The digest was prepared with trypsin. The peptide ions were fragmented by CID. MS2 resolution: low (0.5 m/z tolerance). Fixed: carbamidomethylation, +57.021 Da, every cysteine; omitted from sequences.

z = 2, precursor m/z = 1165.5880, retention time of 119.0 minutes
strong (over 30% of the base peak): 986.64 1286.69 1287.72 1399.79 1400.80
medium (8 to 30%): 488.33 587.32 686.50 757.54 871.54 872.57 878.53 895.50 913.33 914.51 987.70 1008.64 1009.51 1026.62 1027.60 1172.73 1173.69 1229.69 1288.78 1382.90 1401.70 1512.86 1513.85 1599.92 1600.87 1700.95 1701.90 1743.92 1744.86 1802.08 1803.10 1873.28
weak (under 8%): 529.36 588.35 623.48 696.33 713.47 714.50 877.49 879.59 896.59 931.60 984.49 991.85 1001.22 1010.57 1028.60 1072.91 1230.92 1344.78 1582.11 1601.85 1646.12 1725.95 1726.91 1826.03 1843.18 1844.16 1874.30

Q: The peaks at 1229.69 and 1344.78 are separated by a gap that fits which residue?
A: For a gap of 115.09, the match is aspartate (D), with residue mass 115.03.

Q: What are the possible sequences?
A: NTNQATTSILNADDNAVVELAR
Assignment confidence: 99%

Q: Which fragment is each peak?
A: 1399.79 -> y13, 1286.69 -> y12, 1400.80 -> y13 M+1, 1287.72 -> y12 M+1, 986.64 -> y9, 871.54 -> y8, 1599.92 -> y15, 1172.73 -> y11, 1600.87 -> y15 M+1, 587.32 -> y5, 1512.86 -> y14, 1700.95 -> y16, 1027.60 -> b10-NH3, 488.33 -> y4, 1513.85 -> y14 M+1, 1701.90 -> y16 M+1, 872.57 -> y8 M+1, 1803.10 -> y17 M+1, 1802.08 -> y17, 1173.69 -> y11 M+1, 987.70 -> y9 M+1, 686.50 -> y6, 1026.62 -> b10-H2O, 1229.69 -> b12, 1743.92 -> b17, 757.54 -> y7, 1744.86 -> b17 M+1, 713.47 -> b7-H2O, 529.36 -> b5, 1028.60 -> b10-NH3 M+1, 588.35 -> y5 M+1, 1826.03 -> b18-NH3, 1001.22 -> y19(2+), 1726.91 -> b17-NH3, 931.60 -> b9, 1344.78 -> b13, 1725.95 -> b17-H2O

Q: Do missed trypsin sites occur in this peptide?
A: Missed sites: 0.

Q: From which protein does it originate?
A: UDP-N-acetylmuramoylalanine--D-glutamate ligase (murD, Q6MIF8, Bdellovibrio bacteriovorus), residues 214 to 235.

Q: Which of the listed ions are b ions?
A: b5, b9, b12, b13 and b17.

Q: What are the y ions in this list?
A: y4, y5, y6, y7, y8, y9, y11, y12, y13, y14, y15, y16, y17 and y19.